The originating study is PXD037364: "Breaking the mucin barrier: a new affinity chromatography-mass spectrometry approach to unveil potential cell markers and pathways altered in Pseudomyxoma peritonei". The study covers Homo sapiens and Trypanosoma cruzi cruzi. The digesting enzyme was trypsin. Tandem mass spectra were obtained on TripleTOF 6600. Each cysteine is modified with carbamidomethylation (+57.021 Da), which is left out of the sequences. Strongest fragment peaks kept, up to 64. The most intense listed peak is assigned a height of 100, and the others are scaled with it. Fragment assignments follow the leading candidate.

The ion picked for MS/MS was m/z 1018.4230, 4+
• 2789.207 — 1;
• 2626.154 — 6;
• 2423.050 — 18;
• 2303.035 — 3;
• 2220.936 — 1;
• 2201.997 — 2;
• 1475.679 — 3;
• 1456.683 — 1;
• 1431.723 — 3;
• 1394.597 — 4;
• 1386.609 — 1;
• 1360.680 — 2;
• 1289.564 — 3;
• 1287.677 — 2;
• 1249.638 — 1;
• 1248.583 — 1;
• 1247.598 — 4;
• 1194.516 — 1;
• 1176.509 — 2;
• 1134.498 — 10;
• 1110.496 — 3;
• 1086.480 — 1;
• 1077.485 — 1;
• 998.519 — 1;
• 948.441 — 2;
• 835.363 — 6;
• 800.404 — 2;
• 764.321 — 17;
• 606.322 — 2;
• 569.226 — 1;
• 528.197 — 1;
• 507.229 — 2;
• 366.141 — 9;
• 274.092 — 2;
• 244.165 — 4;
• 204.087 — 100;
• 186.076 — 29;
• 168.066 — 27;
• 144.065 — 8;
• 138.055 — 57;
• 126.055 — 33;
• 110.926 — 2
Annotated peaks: 204.087 HexNAc; 138.055 HexNAc fragment; 186.076 HexNAc-H2O; 168.066 HexNAc-2H2O; 2423.050 Y1; 764.321 y7; 1134.498 y11; 366.141 HexHexNAc; 144.065 HexNAc fragment; 2626.154 Y2; 835.363 y8; 1394.597 Y3++; 1247.598 y12; 1431.723 y14; 1110.496 Y0++; 948.441 y9; 1360.680 y13; 528.197 Hex2HexNAc; 1456.683 b14; 1077.485 y10; 1086.480 b10; 1386.609 Y2+Fuc++
Candidate peptides:
* GDHNDSYALLGELAPCGSTDK plus an N-glycan near 1851 Da; its composition is open (0.90)
Measured neutral mass: 4069.663 Da